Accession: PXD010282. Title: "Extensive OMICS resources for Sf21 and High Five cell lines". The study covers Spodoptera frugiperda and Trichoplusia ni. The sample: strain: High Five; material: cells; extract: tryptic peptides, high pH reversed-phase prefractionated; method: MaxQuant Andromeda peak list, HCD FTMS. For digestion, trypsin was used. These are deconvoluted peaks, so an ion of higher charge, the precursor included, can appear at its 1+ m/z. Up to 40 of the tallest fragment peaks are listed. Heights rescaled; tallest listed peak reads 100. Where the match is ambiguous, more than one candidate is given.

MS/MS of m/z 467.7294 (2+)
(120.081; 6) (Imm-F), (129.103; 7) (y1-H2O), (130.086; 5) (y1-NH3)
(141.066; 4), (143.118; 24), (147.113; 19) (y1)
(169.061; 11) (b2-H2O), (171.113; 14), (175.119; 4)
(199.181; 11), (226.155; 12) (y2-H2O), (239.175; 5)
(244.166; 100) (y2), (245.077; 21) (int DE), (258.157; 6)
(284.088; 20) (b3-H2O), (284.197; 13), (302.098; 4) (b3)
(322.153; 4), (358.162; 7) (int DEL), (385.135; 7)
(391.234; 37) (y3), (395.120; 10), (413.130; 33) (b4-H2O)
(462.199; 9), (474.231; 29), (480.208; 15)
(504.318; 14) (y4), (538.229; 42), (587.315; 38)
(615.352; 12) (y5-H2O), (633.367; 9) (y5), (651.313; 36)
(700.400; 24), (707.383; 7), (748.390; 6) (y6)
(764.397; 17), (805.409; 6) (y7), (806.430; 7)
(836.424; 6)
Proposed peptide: EGDELFPK
Conf.: confident
Share of listed intensity explained: 50% | Bonds covered: 7 of 7 | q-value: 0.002 | Protein match: Aldose reductase-like (LOC113507907, A0A7E5X2H5) | Order taken from the database: none